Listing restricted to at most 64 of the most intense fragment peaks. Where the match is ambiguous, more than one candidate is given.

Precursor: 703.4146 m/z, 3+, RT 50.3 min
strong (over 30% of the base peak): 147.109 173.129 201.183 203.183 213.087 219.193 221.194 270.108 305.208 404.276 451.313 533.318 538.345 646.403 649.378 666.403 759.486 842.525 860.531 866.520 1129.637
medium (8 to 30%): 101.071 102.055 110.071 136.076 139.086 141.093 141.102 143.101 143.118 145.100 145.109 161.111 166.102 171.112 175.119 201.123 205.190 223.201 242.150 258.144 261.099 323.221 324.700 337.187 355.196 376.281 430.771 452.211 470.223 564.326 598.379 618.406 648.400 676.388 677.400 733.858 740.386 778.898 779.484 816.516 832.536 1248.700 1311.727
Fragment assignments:
ion	m/z
y1 +K(itraq8)	451.313
y2 +S	538.345
y3 +Q	666.403
y4 +L	779.484
y5 +S	866.520
y9	1248.700
b1 +(itraq8)-V	404.276
b2 +E	533.318
b3 +I	646.403
b4 +L	759.486
b5 +T	860.531
b8 +PDG	1129.637
y3-NH3	649.378
y3-H2O²⁺	324.700
b5-H2O	842.525
b10-H2O	1311.727
a1	376.281
a3	618.406
a5	832.536
int GI-CO	143.118
int GI	171.112
int IS-CO	173.129
int IS	201.123
int PD	213.087
int LQ	242.150
int GIS	258.144
int PDG	270.108
int PDGIS	470.223
imm(Q)	101.071
imm(E)	102.055
whole tag	305.208
Peptide call: (itraq8)-VEILTPDGISLQSK(itraq8)
Reliability: very high
Modifications: an iTRAQ 8-plex tag on the N-terminus and an iTRAQ 8-plex tag on K14; Formula: C80[13C]14H162N22[15N]2O29; Mass error: -6.2 ppm; Bonds covered: 11 of 13; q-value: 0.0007; Neutral mass: 2107.222 Da; Stretches of unproven order: P6-G8

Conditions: Digestion was done with trypsin. Run on Q Exactive.